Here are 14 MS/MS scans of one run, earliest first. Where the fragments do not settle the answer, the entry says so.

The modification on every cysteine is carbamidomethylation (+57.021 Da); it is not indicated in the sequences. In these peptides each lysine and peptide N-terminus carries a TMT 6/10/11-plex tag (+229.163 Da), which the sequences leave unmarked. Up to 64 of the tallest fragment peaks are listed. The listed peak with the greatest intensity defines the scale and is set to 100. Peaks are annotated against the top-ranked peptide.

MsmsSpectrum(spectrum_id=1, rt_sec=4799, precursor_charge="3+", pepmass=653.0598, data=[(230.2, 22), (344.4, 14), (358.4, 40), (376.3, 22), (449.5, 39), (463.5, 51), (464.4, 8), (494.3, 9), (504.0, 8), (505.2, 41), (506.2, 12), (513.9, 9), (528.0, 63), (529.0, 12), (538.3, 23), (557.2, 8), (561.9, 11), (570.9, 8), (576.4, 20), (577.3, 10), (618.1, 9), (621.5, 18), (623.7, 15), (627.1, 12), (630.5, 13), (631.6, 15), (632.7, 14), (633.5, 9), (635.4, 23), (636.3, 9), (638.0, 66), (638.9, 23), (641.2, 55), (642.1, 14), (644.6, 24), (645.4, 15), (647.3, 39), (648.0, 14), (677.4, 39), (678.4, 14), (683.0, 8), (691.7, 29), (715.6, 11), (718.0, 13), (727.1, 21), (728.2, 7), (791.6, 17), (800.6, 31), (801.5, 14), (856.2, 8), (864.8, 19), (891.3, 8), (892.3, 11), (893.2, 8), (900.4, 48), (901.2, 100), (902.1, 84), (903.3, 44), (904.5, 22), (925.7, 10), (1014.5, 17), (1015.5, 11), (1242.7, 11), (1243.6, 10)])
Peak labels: b2²⁺ or b1 = 358.4, y1 = 376.3, b4²⁺ = 463.5, y2 = 505.2, y2 M+1 = 506.2, b5²⁺ = 528.0, y3 = 576.4, y3 M+1 = 577.3, b7²⁺ = 641.2, prec-H2O³⁺ = 647.3, y4 = 677.4, y4 M+1 = 678.4, b8²⁺ = 691.7, b2 = 715.6, b9-H2O²⁺ = 718.0, b9²⁺ = 727.1, b10²⁺ or y10-H2O²⁺ = 791.6, y10²⁺ = 800.6, b4 = 925.7, y9 = 1242.7, y9 M+1 = 1243.6
Best hit: QKPIT[+27.9949]PETAEK
Assignment confidence: 90%
Explained intensity: 39%
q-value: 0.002
Protein: Cell division control protein 42 homolog (CDC42, P60953)

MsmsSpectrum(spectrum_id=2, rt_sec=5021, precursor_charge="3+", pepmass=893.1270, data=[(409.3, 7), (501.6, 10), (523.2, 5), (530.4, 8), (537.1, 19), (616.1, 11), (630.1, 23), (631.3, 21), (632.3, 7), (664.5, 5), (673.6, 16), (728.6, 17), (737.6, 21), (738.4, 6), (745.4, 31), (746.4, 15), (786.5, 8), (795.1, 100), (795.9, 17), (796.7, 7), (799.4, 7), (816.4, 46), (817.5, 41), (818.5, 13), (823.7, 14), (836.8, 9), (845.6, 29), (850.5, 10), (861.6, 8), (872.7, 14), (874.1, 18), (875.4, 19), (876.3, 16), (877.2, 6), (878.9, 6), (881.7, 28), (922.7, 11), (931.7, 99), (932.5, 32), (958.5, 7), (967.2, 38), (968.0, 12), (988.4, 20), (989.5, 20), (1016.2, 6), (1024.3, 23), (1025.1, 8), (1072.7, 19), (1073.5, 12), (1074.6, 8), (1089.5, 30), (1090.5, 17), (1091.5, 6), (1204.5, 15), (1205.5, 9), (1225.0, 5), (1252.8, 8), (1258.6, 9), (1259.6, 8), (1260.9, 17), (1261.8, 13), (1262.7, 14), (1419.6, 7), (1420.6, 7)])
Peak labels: b5²⁺ = 501.6, y3 = 530.4, b7²⁺ = 630.1, b8²⁺ = 673.6, b9-H2O²⁺ = 728.6, b9²⁺ = 737.6, y5 = 745.4, y5 M+1 = 746.4, b10²⁺ = 795.1, y6 = 816.4, b11²⁺ = 845.6, b12²⁺ = 874.1, b13²⁺ = 931.7, b14²⁺ = 967.2, y8 = 988.4, b15²⁺ = 1024.3, b6 = 1072.7, b6 M+1 = 1073.5, y9 = 1089.5, y9 M+1 = 1090.5, y10 = 1204.5, y10 M+1 = 1205.5, b7 = 1258.6, b7 M+1 = 1259.6, y12 = 1419.6, y12 M+1 = 1420.6
Best hit: KTEPSAWSQDTGDANTN[-17.0265]GK
Assignment confidence: 70%

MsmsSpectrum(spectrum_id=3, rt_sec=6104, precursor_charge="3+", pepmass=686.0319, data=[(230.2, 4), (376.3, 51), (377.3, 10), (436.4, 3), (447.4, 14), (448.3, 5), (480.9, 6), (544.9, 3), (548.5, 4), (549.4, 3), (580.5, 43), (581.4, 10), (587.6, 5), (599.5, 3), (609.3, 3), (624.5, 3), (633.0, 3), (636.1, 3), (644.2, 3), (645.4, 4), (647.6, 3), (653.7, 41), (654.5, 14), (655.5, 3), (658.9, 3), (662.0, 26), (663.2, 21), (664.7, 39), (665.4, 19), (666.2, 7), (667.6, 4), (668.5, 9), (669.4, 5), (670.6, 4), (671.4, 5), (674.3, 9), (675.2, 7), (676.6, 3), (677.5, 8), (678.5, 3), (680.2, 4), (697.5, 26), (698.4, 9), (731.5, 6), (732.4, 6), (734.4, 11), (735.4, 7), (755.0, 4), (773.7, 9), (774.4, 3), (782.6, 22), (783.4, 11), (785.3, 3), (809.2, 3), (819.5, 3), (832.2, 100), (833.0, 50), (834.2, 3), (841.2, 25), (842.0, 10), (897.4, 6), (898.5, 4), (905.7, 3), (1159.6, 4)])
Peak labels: y1 = 376.3, y1 M+1 = 377.3, y2 = 447.4, y2 M+1 = 448.3, b8²⁺ = 480.9, b9²⁺ = 544.9, y3 = 548.5, b10²⁺ = 580.5, y4-H2O = 645.4, b11²⁺ = 662.0, b12²⁺ = 697.5, b5 = 731.5, y5 = 734.4, b13²⁺ = 755.0, b15-H2O²⁺ = 832.2, b15²⁺ = 841.2, y6 = 897.4, y6 M+1 = 898.5, b10 = 1159.6
Best hit: MVGDVTGAQAYAS[+27.9949]TAK
Assignment confidence: 85%
Explained intensity: 47%
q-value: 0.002

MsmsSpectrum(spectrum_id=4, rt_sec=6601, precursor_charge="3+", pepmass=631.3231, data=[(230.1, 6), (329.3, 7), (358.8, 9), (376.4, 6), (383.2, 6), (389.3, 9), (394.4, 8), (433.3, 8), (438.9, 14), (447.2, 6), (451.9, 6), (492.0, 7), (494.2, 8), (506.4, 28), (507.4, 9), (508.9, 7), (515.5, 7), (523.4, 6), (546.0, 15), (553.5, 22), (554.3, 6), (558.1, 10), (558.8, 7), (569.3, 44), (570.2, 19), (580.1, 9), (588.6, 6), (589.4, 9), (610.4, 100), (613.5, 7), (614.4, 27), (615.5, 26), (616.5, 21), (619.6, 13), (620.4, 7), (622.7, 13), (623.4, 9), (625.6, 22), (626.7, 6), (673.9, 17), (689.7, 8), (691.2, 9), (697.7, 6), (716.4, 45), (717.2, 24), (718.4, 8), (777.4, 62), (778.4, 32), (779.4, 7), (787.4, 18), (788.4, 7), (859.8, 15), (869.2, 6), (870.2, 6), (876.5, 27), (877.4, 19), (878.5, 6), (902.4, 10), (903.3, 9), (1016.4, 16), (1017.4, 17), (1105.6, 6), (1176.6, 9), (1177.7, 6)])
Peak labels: y6²⁺ = 358.8, y3 = 383.2, b5²⁺ = 389.3, y7²⁺ = 394.4, b6²⁺ = 438.9, y8²⁺ = 451.9, y4-H2O = 494.2, y9²⁺ = 508.9, b8²⁺ = 553.5, y10²⁺ = 558.1, y5 = 569.3, y5 M+1 = 570.2, b4 = 614.4, prec-H2O³⁺ = 625.6, y12²⁺ = 689.7, b11²⁺ = 691.2, y6 = 716.4, y6 M+1 = 717.2, b5 = 777.4, b5 M+1 = 778.4, y7 = 787.4, y7 M+1 = 788.4, b14²⁺ = 859.8, b6 = 876.5, b6 M+1 = 877.4, y8 = 902.4, y9 = 1016.4, b8 = 1105.6, b9 = 1176.6, b9 M+1 = 1177.7
Best hit: LGDVYVNDAFGT[+27.9949]AHR
Assignment confidence: 90%
Explained intensity: 55%
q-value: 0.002

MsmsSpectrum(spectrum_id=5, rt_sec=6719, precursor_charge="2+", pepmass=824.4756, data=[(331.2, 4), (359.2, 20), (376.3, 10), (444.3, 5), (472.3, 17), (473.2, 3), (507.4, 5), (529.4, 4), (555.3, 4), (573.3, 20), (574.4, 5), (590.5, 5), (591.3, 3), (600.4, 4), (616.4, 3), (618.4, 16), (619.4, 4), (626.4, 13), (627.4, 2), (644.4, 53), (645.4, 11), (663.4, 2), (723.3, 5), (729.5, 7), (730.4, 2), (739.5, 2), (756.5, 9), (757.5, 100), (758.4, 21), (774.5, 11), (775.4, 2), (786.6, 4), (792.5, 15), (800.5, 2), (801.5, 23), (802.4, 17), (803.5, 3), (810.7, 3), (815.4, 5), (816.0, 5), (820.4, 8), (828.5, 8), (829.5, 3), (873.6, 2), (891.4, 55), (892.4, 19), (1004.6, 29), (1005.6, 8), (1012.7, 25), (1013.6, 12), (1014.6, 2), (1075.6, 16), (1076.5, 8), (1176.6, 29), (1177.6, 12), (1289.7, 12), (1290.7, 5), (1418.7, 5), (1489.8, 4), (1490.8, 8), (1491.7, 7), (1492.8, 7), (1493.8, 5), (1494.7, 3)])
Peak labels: a1 = 331.2, b1 = 359.2, y1 = 376.3, a2 = 444.3, b2 = 472.3, b2 M+1 = 473.2, y2 = 507.4, b3-H2O = 555.3, b3 = 573.3, b3 M+1 = 574.4, a4 = 616.4, y3-H2O = 618.4, b4-H2O = 626.4, b4-H2O M+1 = 627.4, b4 = 644.4, b4 M+1 = 645.4, y4 = 723.3, a5 = 729.5, b5-H2O = 739.5, b5 = 757.5, b5 M+1 = 758.4, a6 = 800.5, prec-H2O²⁺ = 815.4, y5 = 820.4, b6 = 828.5, b6 M+1 = 829.5, y6-H2O = 873.6, y6 = 891.4, y6 M+1 = 892.4, y7 = 1004.6, y7 M+1 = 1005.6, b8 = 1012.7, b8 M+1 = 1013.6, y8 = 1075.6, y8 M+1 = 1076.5, y9 = 1176.6, y9 M+1 = 1177.6, y10 = 1289.7, y10 M+1 = 1290.7
Best hit: EITALAPST[+27.9949]MK
Assignment confidence: 60%
Not ruled out: EITALAPS[+27.9949]TMK (30%)
The peaks do not settle the modification site.

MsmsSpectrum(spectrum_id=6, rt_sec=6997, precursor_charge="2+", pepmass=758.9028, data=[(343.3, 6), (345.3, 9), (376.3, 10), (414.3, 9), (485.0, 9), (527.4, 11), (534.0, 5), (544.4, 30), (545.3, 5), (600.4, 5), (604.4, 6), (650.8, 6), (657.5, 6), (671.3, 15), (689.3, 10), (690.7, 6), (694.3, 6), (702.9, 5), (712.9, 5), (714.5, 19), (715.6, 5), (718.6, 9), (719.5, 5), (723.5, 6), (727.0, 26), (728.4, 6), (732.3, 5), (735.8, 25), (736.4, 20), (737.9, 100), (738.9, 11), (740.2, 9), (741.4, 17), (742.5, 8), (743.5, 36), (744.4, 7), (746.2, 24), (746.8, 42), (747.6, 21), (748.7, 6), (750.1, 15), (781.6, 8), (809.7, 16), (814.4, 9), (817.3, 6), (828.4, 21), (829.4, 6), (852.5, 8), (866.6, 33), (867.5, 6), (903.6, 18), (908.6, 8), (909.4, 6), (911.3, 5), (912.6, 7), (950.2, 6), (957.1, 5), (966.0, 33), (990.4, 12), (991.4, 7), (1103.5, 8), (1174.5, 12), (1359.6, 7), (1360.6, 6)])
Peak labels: b1 = 343.3, y6²⁺ = 345.3, b2 = 414.3, b3 = 527.4, y6-H2O = 671.3, y6 = 689.3, prec-H2O²⁺ = 750.1, b5 = 828.4, b5 M+1 = 829.4, y8 = 990.4, y8 M+1 = 991.4, y9 = 1103.5, y10 = 1174.5
Best hit: LAIWDT[+27.9949]AGQER
Assignment confidence: 35%

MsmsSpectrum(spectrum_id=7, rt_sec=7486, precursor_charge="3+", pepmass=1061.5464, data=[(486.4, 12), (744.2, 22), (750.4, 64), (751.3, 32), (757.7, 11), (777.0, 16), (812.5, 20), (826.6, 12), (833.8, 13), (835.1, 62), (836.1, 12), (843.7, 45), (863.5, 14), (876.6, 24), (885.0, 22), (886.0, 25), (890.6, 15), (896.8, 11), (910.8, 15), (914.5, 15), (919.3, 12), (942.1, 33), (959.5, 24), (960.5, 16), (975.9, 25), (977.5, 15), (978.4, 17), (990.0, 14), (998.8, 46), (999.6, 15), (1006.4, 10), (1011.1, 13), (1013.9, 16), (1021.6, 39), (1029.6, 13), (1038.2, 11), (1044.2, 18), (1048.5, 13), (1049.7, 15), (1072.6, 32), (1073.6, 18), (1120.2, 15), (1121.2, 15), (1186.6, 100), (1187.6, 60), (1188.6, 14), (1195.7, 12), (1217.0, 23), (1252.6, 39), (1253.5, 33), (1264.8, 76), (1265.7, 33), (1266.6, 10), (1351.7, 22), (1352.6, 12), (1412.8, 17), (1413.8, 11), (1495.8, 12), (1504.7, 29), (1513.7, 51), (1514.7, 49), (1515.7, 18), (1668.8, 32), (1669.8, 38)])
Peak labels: b2 = 486.4, y6 = 750.4, y6 M+1 = 751.3, b5 = 812.5, y7 = 863.5, y16²⁺ = 886.0, b6 = 959.5, y8 = 978.4, y18-H2O²⁺ = 990.0, y18²⁺ = 998.8, y9 = 1049.7, b7 = 1072.6, b7 M+1 = 1073.6, b8 = 1186.6, b8 M+1 = 1187.6, b20²⁺ = 1217.0, y12 = 1352.6, b10 = 1412.8, b10 M+1 = 1413.8, b11-H2O or b25-H2O²⁺ = 1495.8, b25²⁺ = 1504.7, b11 = 1513.7, b11 M+1 = 1514.7, y15 = 1669.8
Best hit: QQPTQFINPETPGYVGFAN[+0.9840]LPNQVHR
Assignment confidence: 30%

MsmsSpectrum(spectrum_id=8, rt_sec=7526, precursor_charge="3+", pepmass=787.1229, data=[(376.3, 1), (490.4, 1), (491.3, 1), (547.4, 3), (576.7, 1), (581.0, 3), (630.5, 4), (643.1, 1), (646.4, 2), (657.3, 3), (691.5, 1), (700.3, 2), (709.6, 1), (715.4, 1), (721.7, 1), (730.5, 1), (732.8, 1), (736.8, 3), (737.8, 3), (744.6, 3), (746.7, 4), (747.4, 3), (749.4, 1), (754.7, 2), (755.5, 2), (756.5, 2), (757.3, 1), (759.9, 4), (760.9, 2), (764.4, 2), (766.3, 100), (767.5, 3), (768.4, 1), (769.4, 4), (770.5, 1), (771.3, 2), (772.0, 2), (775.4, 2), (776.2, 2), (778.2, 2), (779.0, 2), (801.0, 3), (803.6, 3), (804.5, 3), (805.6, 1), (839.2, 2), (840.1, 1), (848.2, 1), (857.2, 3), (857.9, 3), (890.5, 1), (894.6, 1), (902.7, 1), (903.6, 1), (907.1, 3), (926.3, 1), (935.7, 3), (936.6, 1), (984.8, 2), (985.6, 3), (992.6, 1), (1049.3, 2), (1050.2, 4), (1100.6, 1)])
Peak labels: y3 = 547.4, b6²⁺ = 581.0, b7²⁺ = 630.5, y4 = 646.4, b9²⁺ = 744.6, b10²⁺ = 801.0, b12²⁺ = 907.1, b13²⁺ = 935.7
Best hit: VKDT[+27.9949]DDVPMILVGNK
Assignment confidence: 35%

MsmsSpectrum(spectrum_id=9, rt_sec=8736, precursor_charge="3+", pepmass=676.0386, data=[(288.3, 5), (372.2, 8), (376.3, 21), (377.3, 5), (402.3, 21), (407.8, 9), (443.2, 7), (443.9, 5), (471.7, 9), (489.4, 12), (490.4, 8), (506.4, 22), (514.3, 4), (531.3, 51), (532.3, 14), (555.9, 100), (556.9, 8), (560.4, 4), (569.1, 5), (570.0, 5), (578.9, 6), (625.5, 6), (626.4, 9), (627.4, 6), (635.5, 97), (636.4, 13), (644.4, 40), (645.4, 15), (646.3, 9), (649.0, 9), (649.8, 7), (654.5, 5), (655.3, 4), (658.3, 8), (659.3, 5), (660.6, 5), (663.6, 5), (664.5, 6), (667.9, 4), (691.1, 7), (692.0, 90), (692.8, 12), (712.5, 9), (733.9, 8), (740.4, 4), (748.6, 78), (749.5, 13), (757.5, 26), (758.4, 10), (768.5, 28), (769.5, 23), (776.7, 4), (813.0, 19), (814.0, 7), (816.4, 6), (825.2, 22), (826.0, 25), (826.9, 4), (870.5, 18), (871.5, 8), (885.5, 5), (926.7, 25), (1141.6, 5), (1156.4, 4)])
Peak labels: y2 = 288.3, y3 = 402.3, b6²⁺ = 407.8, b8²⁺ = 471.7, y4 = 531.3, b10²⁺ = 578.9, b11-H2O²⁺ or y5-H2O = 626.4, b11²⁺ = 635.5, y5 = 644.4, y5 M+1 = 645.4, y13²⁺ = 691.1, b12²⁺ = 692.0, y6-NH3 = 740.4, b13²⁺ = 748.6, y6 = 757.5, y6 M+1 = 758.4, b14²⁺ = 813.0, y7 = 870.5, y7 M+1 = 871.5, b7 = 885.5, b16²⁺ = 926.7, y10 = 1141.6, b10 = 1156.4
Best hit: ACANPAAGS[+27.9949]VILLENLR
Assignment confidence: 85%
Explained intensity: 54%
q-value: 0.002
Protein: Phosphoglycerate kinase 1 (PGK1, P00558)

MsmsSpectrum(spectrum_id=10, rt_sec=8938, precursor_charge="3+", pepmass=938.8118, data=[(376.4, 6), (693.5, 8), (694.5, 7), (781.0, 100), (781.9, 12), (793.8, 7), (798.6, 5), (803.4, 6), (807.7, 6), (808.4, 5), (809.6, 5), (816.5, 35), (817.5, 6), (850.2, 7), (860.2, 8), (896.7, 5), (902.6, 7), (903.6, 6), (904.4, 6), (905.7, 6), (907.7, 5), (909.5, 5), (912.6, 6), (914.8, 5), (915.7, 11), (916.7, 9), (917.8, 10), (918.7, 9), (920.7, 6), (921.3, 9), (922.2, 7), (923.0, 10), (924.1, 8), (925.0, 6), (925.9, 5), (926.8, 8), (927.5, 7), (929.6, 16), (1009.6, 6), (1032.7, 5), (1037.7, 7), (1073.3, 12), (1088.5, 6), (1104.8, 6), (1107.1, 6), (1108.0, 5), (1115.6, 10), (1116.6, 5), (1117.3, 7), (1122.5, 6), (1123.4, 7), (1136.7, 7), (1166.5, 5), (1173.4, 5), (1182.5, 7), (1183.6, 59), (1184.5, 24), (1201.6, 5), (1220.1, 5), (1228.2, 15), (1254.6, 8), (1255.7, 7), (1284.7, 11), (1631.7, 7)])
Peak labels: b13²⁺ = 781.0, b6 = 803.4, b14²⁺ = 816.5, b9 = 1115.6, b9 M+1 = 1116.6, y11 = 1183.6, y11 M+1 = 1184.5, b22²⁺ = 1228.2, y12 = 1254.6, y12 M+1 = 1255.7, b23²⁺ = 1284.7, b14 = 1631.7
Best hit: NVSTGDVNVEMNAAPGVDLTQLLNN
Assignment confidence: 60%

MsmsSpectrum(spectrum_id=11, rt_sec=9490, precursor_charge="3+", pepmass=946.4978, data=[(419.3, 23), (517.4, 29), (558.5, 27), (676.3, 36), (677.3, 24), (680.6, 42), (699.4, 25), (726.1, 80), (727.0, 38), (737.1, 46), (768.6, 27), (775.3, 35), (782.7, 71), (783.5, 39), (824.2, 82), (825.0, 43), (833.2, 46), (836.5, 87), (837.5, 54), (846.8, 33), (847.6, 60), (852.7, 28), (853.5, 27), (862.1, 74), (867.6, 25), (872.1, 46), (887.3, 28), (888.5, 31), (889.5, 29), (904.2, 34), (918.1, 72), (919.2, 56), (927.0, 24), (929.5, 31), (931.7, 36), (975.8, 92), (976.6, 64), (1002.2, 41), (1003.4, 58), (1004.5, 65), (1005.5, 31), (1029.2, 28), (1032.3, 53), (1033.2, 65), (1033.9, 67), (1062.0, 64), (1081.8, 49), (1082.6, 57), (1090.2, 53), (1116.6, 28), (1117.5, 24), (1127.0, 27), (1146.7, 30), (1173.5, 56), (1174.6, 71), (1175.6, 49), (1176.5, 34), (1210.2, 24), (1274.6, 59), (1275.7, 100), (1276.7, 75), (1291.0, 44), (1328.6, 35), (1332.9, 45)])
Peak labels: y3 = 419.3, y5 = 676.3, b4 = 699.4, y6 = 775.3, b12²⁺ = 833.2, b5 = 836.5, b5 M+1 = 837.5, y7 = 888.5, b14²⁺ = 918.1, y8 = 1003.4, b17²⁺ = 1081.8, y9 = 1116.6, y9 M+1 = 1117.5, y10 = 1173.5, b19²⁺ = 1210.2, y11 = 1274.6, b20²⁺ = 1275.7
Best hit: LQVEHPVT[+27.9949]ECITGLDLVQEMIR
Assignment confidence: 60%

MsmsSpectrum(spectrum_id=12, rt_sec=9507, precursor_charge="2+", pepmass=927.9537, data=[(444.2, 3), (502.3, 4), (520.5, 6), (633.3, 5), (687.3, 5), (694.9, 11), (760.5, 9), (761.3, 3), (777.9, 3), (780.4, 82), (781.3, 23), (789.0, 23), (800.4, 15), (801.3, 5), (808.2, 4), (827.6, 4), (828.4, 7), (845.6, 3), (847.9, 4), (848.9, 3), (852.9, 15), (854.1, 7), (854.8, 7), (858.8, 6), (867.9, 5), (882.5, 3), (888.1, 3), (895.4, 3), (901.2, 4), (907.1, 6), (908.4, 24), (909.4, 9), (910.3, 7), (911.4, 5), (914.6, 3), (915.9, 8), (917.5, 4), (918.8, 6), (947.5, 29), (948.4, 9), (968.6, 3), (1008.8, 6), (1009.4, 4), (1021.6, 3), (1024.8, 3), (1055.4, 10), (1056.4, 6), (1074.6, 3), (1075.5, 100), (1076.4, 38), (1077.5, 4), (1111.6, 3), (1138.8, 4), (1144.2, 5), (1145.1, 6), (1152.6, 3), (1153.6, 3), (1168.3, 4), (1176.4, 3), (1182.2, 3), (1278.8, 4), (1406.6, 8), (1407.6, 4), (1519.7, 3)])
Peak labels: b4 = 687.3, y7 = 780.4, y7 M+1 = 781.3, b5 = 800.4, b5 M+1 = 801.3, y8 = 908.4, y8 M+1 = 909.4, b6 = 947.5, b6 M+1 = 948.4, y9 = 1055.4, y9 M+1 = 1056.4, b7 = 1075.5, b7 M+1 = 1076.4, b10 = 1406.6, b10 M+1 = 1407.6, b11 = 1519.7
Best hit: CPEALFQPSFLGME
Assignment confidence: 90%
Explained intensity: 60%
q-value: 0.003

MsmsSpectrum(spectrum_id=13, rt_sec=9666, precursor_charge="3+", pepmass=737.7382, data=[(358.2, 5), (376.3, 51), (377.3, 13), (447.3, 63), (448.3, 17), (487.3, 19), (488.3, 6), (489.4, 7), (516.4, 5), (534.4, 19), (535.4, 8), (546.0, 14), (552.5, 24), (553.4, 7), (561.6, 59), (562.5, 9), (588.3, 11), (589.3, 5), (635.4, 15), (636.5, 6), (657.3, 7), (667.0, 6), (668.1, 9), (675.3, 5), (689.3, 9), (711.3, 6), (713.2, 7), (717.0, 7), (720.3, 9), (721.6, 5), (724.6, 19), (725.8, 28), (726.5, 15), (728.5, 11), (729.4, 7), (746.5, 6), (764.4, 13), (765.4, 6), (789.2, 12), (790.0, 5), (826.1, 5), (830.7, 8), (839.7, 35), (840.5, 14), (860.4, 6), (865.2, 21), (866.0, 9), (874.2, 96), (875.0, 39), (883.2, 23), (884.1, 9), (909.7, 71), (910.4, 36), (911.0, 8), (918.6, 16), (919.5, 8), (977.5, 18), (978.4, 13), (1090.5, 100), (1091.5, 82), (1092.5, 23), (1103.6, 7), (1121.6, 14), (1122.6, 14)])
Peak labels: none made
Best hit: none found

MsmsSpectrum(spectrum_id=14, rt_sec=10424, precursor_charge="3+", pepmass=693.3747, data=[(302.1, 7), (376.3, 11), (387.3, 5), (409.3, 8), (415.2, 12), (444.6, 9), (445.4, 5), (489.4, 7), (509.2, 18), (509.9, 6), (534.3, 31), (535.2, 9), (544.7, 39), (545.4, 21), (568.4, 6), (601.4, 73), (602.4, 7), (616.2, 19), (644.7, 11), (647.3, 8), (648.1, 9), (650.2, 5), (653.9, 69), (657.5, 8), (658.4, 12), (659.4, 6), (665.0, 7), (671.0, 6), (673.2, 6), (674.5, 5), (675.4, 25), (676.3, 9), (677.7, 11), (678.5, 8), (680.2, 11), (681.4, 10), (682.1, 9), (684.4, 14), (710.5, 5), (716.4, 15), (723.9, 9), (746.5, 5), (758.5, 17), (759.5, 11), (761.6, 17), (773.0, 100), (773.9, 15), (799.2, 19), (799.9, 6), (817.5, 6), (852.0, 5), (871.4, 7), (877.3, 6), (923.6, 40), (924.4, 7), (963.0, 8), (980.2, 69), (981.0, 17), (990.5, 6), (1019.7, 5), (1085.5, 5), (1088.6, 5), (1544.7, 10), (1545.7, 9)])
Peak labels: b5²⁺ = 409.3, b7²⁺ = 509.2, y5 = 534.3, y5 M+1 = 535.2, b8²⁺ = 544.7, b9²⁺ = 601.4, y6 = 647.3, b11²⁺ = 716.4, b4 = 746.5, b12²⁺ = 773.0, b5 = 817.5, y16-H2O²⁺ = 852.0, b6-NH3 = 871.4, y8 = 877.3, b15²⁺ = 923.6, b16²⁺ = 980.2, y9 = 990.5, b8 = 1088.6, b12 = 1544.7, b12 M+1 = 1545.7
Best hit: QFLQAAEAIDDIPFGIT
Assignment confidence: 90%
Explained intensity: 49%
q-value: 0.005
Protein: Protein disulfide-isomerase (P4HB, P07237)

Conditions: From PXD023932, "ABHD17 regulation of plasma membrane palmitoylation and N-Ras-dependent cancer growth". The specimen is from Homo sapiens. Recorded for this sample: strain: OCI-AML3; material: cells. The proteins had been digested by trypsin. These are CID spectra. Expect fragment mass errors of up to 0.5 m/z.